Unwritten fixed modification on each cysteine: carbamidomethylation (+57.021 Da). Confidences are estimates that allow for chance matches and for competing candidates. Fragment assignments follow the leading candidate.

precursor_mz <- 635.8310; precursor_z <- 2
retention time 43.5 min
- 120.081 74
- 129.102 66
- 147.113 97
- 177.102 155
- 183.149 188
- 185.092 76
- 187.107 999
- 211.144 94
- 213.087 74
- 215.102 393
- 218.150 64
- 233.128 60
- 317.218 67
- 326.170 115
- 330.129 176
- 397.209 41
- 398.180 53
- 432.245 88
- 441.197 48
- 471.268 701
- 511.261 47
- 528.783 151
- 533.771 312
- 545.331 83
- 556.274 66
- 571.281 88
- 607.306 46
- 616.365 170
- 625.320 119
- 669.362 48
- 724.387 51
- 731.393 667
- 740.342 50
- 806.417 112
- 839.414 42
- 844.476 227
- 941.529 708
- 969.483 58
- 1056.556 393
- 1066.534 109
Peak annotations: [(147.113, "y1 +K"), (218.150, "y2 +A"), (317.218, "y3 +V"), (432.245, "y4 +D"), (545.331, "y5 +L"), (616.365, "y6 +A"), (731.393, "y7 +D"), (844.476, "y8 +I"), (941.529, "y9 +P"), (471.268, "y9^2"), (1056.556, "y10 +D"), (528.783, "y10^2"), (215.102, "b2 +DV"), (330.129, "b3 +D"), (839.414, "b8"), (129.102, "y1-H2O"), (187.107, "a2"), (183.149, "PI-CO internal"), (185.092, "DP-CO internal"), (211.144, "PI internal"), (213.087, "DP internal"), (326.170, "DPI internal"), (397.209, "PIDA internal"), (441.197, "DPID internal"), (625.320, "PIDALD internal")]
Top candidate: DVDPIDALDVAK
Confidence in the match: very strong, 99%
Runners-up: n/a
Molecular formula: C55H91N13O21
Theoretical neutral mass: 1269.6452 Da
Error: +1.7 ppm
Share of listed intensity explained: 82%
Bonds covered: 10 of 11
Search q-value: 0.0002
Order not fixed by the main ion series: D1-V2

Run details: Sample details: run type: standard; material: synthetic tryptic peptide pool. The mass spectrometer used was Orbitrap Fusion ETD, with HCD as the fragmentation method. Material: synthetic peptides.